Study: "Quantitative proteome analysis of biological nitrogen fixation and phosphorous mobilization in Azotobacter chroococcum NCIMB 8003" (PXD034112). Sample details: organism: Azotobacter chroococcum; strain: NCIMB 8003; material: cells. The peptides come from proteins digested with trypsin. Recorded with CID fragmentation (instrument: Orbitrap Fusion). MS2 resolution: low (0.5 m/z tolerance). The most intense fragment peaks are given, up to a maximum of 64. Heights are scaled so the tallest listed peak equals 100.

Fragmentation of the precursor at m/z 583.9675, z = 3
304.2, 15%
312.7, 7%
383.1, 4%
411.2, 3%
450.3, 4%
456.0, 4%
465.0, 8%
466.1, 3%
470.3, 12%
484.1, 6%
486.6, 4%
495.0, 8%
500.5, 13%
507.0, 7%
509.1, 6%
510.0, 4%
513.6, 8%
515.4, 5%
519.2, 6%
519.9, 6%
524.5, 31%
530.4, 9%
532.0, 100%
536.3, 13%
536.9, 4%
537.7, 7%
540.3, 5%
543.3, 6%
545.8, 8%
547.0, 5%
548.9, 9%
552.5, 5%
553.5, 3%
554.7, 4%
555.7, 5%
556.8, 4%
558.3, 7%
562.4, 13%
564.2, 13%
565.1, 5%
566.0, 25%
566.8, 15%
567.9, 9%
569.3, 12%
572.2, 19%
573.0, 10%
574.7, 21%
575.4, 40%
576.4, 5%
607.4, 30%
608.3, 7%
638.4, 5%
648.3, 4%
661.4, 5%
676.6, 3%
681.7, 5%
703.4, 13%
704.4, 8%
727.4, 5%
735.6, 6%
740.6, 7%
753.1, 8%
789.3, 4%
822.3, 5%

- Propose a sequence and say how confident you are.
  #1 YSHTVDPQSGAPVVHR (confidence 99%)

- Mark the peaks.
  y5^2: 304.2
y3: 411.2
b8^2: 465.0
y10^2: 524.5
b11^2: 572.2
y5: 607.4
y5 isotope: 608.3
b6: 703.4

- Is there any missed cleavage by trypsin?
  There are none.

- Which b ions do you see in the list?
  b6, b8 and b11.

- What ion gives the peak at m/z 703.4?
  The peak at m/z 703.4 is b6: the first 6 residues (YSHTVD), charge 1+.